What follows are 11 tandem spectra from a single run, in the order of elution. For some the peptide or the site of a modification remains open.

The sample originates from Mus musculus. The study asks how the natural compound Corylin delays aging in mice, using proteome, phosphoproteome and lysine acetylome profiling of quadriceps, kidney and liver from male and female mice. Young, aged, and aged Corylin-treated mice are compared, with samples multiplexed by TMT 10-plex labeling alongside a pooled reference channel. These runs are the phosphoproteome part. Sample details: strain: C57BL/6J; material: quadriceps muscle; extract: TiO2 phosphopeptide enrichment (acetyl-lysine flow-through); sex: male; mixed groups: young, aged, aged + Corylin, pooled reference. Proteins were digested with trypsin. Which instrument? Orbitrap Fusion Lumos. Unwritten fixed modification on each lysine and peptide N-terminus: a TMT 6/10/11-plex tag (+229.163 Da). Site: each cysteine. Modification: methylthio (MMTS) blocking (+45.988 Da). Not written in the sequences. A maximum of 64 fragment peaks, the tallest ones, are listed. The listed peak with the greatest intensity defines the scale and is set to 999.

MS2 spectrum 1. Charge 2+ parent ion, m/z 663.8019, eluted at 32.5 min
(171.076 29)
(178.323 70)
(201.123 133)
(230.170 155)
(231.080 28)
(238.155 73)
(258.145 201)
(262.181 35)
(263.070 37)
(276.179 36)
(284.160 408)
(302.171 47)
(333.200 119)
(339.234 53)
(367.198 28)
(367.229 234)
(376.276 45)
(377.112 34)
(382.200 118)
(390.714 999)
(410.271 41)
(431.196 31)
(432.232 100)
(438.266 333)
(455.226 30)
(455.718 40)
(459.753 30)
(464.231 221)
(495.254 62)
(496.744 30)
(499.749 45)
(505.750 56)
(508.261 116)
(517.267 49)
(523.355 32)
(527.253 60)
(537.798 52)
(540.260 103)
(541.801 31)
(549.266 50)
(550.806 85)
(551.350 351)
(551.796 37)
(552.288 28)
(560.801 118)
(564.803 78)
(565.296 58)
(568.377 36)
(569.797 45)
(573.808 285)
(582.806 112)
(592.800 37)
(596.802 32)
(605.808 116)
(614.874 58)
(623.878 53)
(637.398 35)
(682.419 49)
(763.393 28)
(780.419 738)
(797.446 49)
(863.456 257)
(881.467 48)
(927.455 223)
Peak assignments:
- y2-H2O, 201.12
- tag ion, 230.17
- DM(+15.99) internal, 263.07
- y3-H3PO4, 302.17
- b4++, 333.20
- a1, 339.23
- b1, 367.23
- NDM(+15.99) internal, 377.11
- b5-NH3++, 382.20
- b5++, 390.71
- a2, 410.27
- b2, 438.27
- b6-H2O++, 455.23
- b6-NH3++, 455.72
- b6++, 464.23
- b7-H3PO4++, 505.75
- a3, 523.36
- b8-H3PO4++, 549.27
- b3, 551.35
- b5-NH3, 763.39
- b5, 780.42
- b6-CH4SO, 863.46
- b6, 927.46
Best match: HALNDM(+15.99)T(+79.97)SI
Confidence: 0.50
Not ruled out: HALNDM(+15.99)TS(+79.97)I 0.45

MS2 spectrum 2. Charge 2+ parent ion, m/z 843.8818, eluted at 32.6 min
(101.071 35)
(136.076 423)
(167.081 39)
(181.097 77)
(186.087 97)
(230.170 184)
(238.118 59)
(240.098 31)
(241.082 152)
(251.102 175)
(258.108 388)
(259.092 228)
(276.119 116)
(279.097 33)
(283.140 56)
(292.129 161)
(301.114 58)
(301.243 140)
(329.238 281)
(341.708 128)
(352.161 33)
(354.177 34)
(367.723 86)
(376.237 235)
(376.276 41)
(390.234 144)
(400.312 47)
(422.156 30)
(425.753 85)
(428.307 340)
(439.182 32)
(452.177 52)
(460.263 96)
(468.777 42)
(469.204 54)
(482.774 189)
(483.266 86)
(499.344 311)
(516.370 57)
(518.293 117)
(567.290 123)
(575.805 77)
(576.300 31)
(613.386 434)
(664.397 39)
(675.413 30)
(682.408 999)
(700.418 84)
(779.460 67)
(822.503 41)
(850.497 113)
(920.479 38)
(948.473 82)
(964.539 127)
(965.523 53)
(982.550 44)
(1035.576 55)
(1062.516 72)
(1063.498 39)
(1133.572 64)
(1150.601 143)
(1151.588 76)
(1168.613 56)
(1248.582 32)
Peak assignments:
- Imm-Q, 101.07
- Imm-Y, 136.08
- AN internal, 186.09
- tag ion, 230.17
- DY-CO internal, 251.10
- y2-H2O, 258.11
- y2-NH3, 259.09
- y2, 276.12
- DY internal, 279.10
- PAN internal, 283.14
- YQ internal, 292.13
- NAD internal, 301.11
- a1, 301.24
- b1, 329.24
- PANA internal, 354.18
- a2, 400.31
- y3-NH3, 422.16
- b2, 428.31
- y3, 439.18
- PANAD internal, 469.20
- b3, 499.34
- b4, 613.39
- b5-H3PO4, 682.41
- b6-H3PO4, 779.46
- b7-H3PO4, 850.50
- a7, 920.48
- b7, 948.47
- b8-H3PO4, 964.54
- b9-H3PO4, 1035.58
- b8, 1062.52
- b10-H3PO4, 1150.60
- b10, 1248.58
Best match: VVANS(+79.97)PANADYQE
Confidence: 0.99
Not ruled out: n/a

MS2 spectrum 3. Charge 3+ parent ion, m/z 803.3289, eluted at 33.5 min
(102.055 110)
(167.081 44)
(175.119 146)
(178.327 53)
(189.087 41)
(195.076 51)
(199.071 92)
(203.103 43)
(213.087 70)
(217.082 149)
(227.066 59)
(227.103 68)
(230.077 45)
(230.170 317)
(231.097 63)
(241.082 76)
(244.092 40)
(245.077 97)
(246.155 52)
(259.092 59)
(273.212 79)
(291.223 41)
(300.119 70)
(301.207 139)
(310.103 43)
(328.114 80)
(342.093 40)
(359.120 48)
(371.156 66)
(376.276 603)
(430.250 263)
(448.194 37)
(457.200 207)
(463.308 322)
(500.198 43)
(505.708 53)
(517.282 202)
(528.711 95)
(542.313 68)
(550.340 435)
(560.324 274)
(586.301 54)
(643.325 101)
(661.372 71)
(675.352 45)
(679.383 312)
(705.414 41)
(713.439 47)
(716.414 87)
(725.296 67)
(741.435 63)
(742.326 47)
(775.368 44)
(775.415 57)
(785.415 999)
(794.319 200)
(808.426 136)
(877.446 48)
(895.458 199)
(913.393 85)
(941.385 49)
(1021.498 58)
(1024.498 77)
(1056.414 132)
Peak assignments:
- Imm-E, 102.06
- tag ion, 230.17
- a1, 273.21
- b1, 301.21
- y1, 376.28
- b2, 430.25
- y2, 463.31
- b3, 517.28
- y3, 550.34
- y4-H2O, 661.37
- y4, 679.38
- y5, 808.43
- y6-H2O, 877.45
- y6, 895.46
- y7, 1024.50
Best match: AESCGS(+79.97)FDETESEESSK as its M+2 isotope
Confidence: 0.80
Not ruled out: AESCGSFDET(+79.97)ESEESSK as its M+2 isotope 0.15

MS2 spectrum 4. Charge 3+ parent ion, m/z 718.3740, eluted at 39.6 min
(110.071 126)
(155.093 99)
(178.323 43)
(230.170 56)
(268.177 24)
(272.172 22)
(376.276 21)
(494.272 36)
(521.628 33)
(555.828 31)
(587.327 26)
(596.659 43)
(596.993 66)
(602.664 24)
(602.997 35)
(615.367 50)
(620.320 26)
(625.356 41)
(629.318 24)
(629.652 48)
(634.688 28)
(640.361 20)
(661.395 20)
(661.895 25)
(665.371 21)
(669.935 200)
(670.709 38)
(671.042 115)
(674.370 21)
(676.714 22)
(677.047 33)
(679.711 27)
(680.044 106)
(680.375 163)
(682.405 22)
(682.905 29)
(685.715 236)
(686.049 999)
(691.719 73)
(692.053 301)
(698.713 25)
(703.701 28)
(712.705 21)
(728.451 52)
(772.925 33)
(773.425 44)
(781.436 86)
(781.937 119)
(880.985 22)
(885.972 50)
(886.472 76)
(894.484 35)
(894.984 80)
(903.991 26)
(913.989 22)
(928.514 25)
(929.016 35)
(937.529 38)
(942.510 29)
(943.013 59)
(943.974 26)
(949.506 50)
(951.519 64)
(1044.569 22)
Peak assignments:
- Imm-H, 110.07
- tag ion, 230.17
- y4, 494.27
- b9++, 555.83
- b5, 615.37
- b11++, 682.41
- b11++ isotope, 682.91
- precursor-H3PO4+++, 685.72
- precursor-NH3+++, 712.71
- b6, 728.45
- b13-H3PO4++, 781.44
- b13-H3PO4++ isotope, 781.94
Best match: GLGTGLPERPRES(+79.97)PQLH
Confidence: 0.70
Not ruled out: n/a

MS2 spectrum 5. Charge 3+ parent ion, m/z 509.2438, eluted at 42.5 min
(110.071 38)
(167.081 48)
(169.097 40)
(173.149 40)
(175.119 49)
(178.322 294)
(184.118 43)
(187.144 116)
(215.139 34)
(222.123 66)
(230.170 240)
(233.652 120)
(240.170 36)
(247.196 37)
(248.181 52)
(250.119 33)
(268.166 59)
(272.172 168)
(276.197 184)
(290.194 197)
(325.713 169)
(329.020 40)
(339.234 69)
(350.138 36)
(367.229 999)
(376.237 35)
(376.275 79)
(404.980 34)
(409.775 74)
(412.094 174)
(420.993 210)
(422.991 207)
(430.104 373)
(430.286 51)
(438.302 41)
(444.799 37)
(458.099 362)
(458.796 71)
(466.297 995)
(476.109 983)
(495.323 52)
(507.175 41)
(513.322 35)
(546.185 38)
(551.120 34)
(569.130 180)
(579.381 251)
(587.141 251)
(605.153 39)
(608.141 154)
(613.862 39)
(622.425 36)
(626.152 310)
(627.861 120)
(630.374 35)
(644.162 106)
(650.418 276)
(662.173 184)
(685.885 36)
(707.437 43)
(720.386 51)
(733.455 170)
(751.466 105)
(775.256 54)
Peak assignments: -
Best match: unassigned

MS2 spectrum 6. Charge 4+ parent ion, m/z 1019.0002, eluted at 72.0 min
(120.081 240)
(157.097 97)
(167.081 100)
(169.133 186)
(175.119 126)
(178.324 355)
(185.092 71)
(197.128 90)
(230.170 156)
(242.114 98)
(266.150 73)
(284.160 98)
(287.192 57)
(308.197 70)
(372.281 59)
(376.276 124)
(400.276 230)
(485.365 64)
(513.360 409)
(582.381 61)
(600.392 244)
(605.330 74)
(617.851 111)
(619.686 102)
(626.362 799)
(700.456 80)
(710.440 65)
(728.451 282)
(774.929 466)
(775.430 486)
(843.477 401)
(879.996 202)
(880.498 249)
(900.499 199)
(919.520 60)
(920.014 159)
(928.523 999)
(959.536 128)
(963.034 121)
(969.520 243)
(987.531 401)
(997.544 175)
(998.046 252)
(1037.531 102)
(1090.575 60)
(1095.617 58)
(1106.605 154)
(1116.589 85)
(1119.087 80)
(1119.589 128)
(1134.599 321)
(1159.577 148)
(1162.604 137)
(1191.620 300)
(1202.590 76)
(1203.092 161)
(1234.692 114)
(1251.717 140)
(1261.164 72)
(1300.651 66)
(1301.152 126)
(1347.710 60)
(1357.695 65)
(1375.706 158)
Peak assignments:
- Imm-F, 120.08
- PS-CO internal, 157.10
- PS-H2O internal, 167.08
- PV-CO internal, 169.13
- y1, 175.12
- PS internal, 185.09
- PV internal, 197.13
- tag ion, 230.17
- GPS internal, 242.11
- SPV-H2O internal, 266.15
- SPV internal, 284.16
- b1, 287.19
- PPL internal, 308.20
- a2, 372.28
- b2, 400.28
- a3, 485.37
- b3, 513.36
- b4-H2O, 582.38
- b4, 600.39
- PPLPAE internal, 605.33
- y12-NH3++, 617.85
- y12++, 626.36
- a5, 700.46
- b5-H2O, 710.44
- b5, 728.45
- y15++, 774.93
- y15++ isotope, 775.43
- b6, 843.48
- y17++, 880.00
- y17++ isotope, 880.50
- b7, 900.50
- y18-H2O++, 919.52
- y18-NH3++, 920.01
- y18++, 928.52
- y19-H2O++, 963.03
- b8-H3PO4, 969.52
- y20-H2O++, 1037.53
- b9-H3PO4, 1116.59
- y23-NH3++, 1159.58
- y24-H2O++, 1202.59
- y24-NH3++, 1203.09
- y12-NH3, 1234.69
- y12, 1251.72
- y26-H2O++, 1300.65
- y26-NH3++, 1301.15
- b12-H3PO4, 1357.70
Best match: GLLSQN(+0.98)GS(+79.97)FGPSPVSGGECSPPLPAEPPGRPLSATLSR
Confidence: 0.90
Not ruled out: n/a

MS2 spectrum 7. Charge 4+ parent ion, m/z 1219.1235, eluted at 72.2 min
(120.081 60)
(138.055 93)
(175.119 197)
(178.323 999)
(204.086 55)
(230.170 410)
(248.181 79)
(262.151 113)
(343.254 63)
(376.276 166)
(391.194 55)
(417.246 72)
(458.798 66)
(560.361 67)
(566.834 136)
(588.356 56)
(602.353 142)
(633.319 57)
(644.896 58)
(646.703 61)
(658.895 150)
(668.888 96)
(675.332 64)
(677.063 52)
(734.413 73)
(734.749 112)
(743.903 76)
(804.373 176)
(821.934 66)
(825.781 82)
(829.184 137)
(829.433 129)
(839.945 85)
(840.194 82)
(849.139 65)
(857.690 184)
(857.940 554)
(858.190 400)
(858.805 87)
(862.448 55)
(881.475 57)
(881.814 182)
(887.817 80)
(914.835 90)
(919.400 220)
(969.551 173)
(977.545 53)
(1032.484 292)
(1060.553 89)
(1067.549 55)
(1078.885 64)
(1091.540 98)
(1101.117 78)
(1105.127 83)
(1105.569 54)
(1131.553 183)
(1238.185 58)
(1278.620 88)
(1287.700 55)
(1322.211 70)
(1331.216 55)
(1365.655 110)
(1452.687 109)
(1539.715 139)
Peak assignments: -
Best match: no confident match

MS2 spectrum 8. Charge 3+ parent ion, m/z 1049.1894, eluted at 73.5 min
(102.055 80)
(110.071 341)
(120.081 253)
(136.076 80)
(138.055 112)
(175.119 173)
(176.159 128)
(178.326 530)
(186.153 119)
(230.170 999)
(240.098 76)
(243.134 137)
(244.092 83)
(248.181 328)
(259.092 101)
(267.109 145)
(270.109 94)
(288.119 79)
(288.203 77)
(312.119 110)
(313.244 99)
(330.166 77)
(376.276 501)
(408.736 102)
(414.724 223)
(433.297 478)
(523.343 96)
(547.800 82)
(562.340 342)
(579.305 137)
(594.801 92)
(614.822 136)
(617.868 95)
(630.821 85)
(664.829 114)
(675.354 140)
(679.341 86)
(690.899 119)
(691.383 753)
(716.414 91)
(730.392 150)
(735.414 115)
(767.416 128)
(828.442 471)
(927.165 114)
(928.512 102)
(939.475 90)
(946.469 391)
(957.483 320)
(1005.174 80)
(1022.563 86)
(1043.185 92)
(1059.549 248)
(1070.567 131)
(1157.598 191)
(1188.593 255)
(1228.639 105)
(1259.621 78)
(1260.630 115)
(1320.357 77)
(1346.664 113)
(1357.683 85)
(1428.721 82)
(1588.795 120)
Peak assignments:
- Imm-E, 102.06
- Imm-H, 110.07
- y1, 175.12
- tag ion, 230.17
- y7++, 414.72
- y10++, 579.31
- y11++, 614.82
- y7, 828.44
- y8-H2O, 939.48
- y8, 957.48
- precursor-NH3+++, 1043.19
- y9, 1070.57
- y10, 1157.60
- y11, 1228.64
Best match: SLVPVPS(+79.97)LPPSIPSSCASIENTSTLHR as its M+1 isotope
Confidence: 0.55
Not ruled out: SLVPVPSLPPSIPS(+79.97)SCASIENTSTLHR as its M+1 isotope 0.05

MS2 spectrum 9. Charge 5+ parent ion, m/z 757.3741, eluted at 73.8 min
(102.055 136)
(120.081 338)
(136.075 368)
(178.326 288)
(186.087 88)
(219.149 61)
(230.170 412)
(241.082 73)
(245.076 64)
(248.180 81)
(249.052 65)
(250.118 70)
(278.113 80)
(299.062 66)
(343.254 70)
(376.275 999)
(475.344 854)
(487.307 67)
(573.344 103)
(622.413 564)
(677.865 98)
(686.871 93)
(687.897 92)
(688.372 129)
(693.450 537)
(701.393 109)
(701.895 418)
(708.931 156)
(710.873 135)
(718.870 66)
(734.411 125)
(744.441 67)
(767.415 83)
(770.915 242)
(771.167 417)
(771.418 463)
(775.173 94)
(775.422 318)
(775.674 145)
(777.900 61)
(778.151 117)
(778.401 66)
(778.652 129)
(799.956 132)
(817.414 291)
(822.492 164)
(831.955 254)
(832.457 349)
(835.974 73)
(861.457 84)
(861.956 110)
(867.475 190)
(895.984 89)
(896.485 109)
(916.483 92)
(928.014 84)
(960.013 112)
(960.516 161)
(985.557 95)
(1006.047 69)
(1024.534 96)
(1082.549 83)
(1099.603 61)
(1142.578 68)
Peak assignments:
- Imm-E, 102.06
- Imm-F, 120.08
- Imm-Y, 136.08
- GQ internal, 186.09
- tag ion, 230.17
- ED internal, 245.08
- NY-CO internal, 250.12
- NY internal, 278.11
- b1, 343.25
- y1, 376.28
- y2, 475.34
- EK internal, 487.31
- b3, 573.34
- y3, 622.41
- b4, 688.37
- y4, 693.45
- b8++, 701.90
- b5, 817.41
- y5, 822.49
- b10++, 831.96
- b10++ isotope, 832.46
- b11++, 867.48
- b12++, 895.98
- b12++ isotope, 896.49
- b6, 916.48
- b13++, 960.01
- b13++ isotope, 960.52
- y6, 985.56
- b14++, 1024.53
- y7, 1099.60
Best match: LTEDEVEKLM(+15.99)AGQEDSN(+0.98)GCINYEAFVK
Confidence: 0.55
Not ruled out: LTEDEVEKLM(+15.99)AGQEDSNGCINYEAFVK as its M+1 isotope 0.35

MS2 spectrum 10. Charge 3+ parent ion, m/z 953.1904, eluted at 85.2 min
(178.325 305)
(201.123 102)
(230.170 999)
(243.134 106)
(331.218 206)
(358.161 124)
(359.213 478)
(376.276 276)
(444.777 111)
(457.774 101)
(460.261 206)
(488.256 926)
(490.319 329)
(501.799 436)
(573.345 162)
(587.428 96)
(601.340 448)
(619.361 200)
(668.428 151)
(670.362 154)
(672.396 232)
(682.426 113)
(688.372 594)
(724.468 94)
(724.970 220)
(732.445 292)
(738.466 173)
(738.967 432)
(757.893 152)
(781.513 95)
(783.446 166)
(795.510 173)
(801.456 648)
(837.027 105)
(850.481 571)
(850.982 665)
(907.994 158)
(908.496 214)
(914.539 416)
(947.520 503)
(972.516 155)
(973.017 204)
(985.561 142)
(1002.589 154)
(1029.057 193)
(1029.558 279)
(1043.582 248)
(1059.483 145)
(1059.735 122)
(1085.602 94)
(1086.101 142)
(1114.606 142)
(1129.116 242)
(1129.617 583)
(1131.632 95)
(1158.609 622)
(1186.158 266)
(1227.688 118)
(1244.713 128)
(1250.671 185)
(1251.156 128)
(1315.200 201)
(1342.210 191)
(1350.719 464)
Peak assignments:
- IS internal, 201.12
- tag ion, 230.17
- EI internal, 243.13
- a1, 331.22
- LED internal, 358.16
- b1, 359.21
- y1, 376.28
- y5++, 444.78
- a2, 460.26
- b2, 488.26
- y2, 490.32
- y6++, 501.80
- a3, 573.35
- b3, 601.34
- y3, 619.36
- b4-H2O, 670.36
- y9++, 672.40
- b4, 688.37
- y4, 732.45
- b5-H2O, 783.45
- b5, 801.46
- y12++, 850.48
- y12++ isotope, 850.98
- y13++, 907.99
- y13++ isotope, 908.50
- b6, 914.54
- precursor-NH3+++, 947.52
- y14++, 972.52
- y14++ isotope, 973.02
- y6-NH3, 985.56
- y6, 1002.59
- y15++, 1029.06
- y15++ isotope, 1029.56
- b7, 1043.58
- y16++, 1085.60
- y16++ isotope, 1086.10
- y7-NH3, 1114.61
- y17++, 1129.12
- y17++ isotope, 1129.62
- y7, 1131.63
- b8, 1158.61
- y8-NH3, 1227.69
- y8, 1244.71
Best match: EEISLLEDLNQ(+0.98)VIENRLENK
Confidence: 0.65
Not ruled out: EEISLLEDLN(+0.98)QVIENRLENK 0.30

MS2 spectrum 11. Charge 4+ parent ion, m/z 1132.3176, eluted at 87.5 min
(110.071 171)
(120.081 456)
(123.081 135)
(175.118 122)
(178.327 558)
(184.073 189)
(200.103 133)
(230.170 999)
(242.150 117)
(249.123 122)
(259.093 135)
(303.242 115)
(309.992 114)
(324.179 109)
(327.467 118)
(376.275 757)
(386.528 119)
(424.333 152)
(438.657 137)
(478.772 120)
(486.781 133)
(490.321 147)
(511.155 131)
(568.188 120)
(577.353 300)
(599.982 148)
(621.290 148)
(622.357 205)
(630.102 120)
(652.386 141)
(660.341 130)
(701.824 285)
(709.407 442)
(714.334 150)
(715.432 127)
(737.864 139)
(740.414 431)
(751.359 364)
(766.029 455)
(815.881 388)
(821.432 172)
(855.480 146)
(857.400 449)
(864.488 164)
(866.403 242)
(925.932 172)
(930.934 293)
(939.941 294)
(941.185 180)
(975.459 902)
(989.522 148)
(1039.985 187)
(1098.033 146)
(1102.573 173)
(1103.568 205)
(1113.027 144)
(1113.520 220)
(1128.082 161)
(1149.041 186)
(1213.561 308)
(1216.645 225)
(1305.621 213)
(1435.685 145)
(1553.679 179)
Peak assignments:
- Imm-H, 110.07
- Imm-F, 120.08
- AQ internal, 200.10
- tag ion, 230.17
- QL internal, 242.15
- TF internal, 249.12
- EE internal, 259.09
- y1, 376.28
- y2, 490.32
- y3, 577.35
- b10++, 701.82
- y4, 740.41
- b11++, 751.36
- b12++, 815.88
- b5, 821.43
- b13-H2O++, 857.40
- b13++, 866.40
- b14-H2O++, 930.93
- b14++, 939.94
- b15++, 975.46
- b16-H2O++, 1039.99
- y7, 1102.57
- y7 isotope, 1103.57
- b17++, 1113.52
- b18++, 1149.04
- b19++, 1213.56
- b21++, 1305.62
Best match: PEEVHHGEEEVETFAFQ(+0.98)AEIAQLM(+15.99)SLIINTFYSNK
Confidence: 0.70
Not ruled out: PEEVHHGEEEVETFAFQAEIAQLM(+15.99)SLIIN(+0.98)TFYSNK 0.05; PEEVHHGEEEVETFAFQAEIAQLM(+15.99)SLIINTFYSNK as its M+1 isotope 0.05